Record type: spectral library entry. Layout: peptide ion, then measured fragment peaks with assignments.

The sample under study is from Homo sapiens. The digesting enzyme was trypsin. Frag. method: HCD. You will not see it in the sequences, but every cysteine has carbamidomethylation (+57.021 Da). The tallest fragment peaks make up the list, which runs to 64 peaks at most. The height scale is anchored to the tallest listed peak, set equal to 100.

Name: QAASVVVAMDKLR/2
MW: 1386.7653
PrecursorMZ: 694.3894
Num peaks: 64
101.0715 24 a1
110.0720 39
120.0812 51
129.1025 90
130.0654 6
130.0863 13
131.0817 12 int. AS-CO
136.0758 38
141.0661 11 int. AS-H2O
141.1026 29
143.1182 13
147.1133 18
154.0975 21
155.0817 31
157.1341 13
158.0930 12 y1-NH3
159.0770 16 int. AS
159.0918 10
159.1131 10
167.0932 5
169.0979 20
171.1493 6
172.1079 27 a2
173.1285 6
175.1191 41 y1
182.0924 29 b2-H2O
183.0772 10 b2-NH3
186.1243 10
187.1438 6
200.1036 33 b2
201.1241 11
204.1349 6
226.1187 13
240.1344 6 int. ASV-H2O
253.1292 6 b3-H2O
254.1137 17 b3-NH3
258.1449 5 int. ASV
271.1405 19 b3
288.2025 11 y2
311.1717 9
322.1503 15
323.1356 28
340.1606 15 b4-H2O
341.1478 21 b4-NH3
368.1961 5
394.2094 12
412.2212 5
416.2981 53 y3
421.2202 10
422.2035 27
439.2318 13 b5-H2O
440.2169 11 b5-NH3
531.3307 5 y4
662.3622 16 y5
685.3863 17 precursor-H2O++
733.4023 53 y6
832.4720 77 y7
914.5132 10 y8-NH3
931.5403 100 y8
1030.6079 25 y9
1031.5956 5
1117.6508 35 y10
1118.6311 16
1188.6803 37 y11
Certainty: 99%